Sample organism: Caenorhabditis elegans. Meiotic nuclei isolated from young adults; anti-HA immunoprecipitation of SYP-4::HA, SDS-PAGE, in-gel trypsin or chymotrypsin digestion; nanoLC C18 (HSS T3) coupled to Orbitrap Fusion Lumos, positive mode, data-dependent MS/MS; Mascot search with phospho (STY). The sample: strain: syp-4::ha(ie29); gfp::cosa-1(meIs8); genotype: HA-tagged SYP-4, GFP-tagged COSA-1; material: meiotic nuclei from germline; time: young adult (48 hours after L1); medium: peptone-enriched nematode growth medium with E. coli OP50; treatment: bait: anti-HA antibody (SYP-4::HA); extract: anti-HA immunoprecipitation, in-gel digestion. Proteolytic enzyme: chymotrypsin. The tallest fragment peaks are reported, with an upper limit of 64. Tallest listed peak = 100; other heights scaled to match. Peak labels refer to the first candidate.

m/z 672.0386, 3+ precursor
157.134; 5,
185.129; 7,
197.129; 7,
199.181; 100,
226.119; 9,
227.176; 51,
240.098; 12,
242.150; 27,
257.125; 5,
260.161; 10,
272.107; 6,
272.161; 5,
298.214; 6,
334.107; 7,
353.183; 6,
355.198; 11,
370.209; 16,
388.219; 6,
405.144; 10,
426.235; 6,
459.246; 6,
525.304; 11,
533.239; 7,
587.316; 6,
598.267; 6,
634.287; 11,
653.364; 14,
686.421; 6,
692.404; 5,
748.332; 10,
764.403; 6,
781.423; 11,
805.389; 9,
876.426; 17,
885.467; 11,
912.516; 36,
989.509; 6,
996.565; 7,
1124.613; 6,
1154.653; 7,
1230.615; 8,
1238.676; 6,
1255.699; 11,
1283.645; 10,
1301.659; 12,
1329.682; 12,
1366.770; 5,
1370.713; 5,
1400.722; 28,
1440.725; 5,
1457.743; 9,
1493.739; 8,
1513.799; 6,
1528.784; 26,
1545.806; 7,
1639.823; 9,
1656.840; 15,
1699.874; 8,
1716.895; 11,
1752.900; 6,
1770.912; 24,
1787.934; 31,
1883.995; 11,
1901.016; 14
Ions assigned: a2 199.181, b2 227.176, y8 912.516, y16 1787.934, y2-18 242.150, y16-17 1770.912, y3-18 370.209, internal-PEKAVQ 653.364, y17 1901.016, y11 1255.699, internal-PEKAV 525.304, y17-17 1883.995, y15 1716.895, internal-KPE 355.198, y16-18^2 885.467, internal-ASMD 405.144, y2 260.161, y15-17 1699.874, y10 1154.653, internal-SMD 334.107, internal-LA 185.129, y6 686.421, y11-17 1238.676, b3 298.214, internal-PEKA 426.235, y3 388.219, internal-QQ 257.125, internal-LA-28 157.134, y12^2 692.404, y12-17 1366.770, internal-LAS 272.161
Best match: ILASMDKTNKPEKAVQQL, 0.99
Precursor mass error: +0.6 ppm; Share of listed intensity explained: 61%; Backbone bonds with an ion: 10 of 17; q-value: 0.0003; Source protein: Synaptonemal complex protein 4 (syp-4, Q9N5K3); Taxon: Caenorhabditis elegans; Precursor neutral mass: 2013.094 Da